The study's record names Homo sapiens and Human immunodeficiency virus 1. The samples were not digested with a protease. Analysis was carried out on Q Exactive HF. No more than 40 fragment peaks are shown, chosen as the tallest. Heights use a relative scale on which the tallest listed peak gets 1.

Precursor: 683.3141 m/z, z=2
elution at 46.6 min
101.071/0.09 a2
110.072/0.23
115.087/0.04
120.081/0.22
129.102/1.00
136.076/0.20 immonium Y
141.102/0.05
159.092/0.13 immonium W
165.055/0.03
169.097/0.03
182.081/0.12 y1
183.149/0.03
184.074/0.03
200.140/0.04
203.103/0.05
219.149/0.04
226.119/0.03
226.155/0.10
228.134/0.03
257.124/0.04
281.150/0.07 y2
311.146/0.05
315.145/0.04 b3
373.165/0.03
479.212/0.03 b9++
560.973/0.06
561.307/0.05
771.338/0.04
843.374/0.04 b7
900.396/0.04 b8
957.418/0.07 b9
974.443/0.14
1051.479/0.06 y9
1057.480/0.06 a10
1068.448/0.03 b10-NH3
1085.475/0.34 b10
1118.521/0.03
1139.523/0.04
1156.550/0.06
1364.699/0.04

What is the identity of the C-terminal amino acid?
Residue: tyrosine (Y).

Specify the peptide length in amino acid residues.
The peptide is 12 residues long.

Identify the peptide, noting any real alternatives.
AGWDQREGGQVY
Conf.: 99%

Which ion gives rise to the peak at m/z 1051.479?
What appears at m/z 1051.479 is y9, namely the last 9 residues (DQREGGQVY), charge 1+.

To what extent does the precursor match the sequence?
Calc. m/z 683.3127, error +2.0 ppm.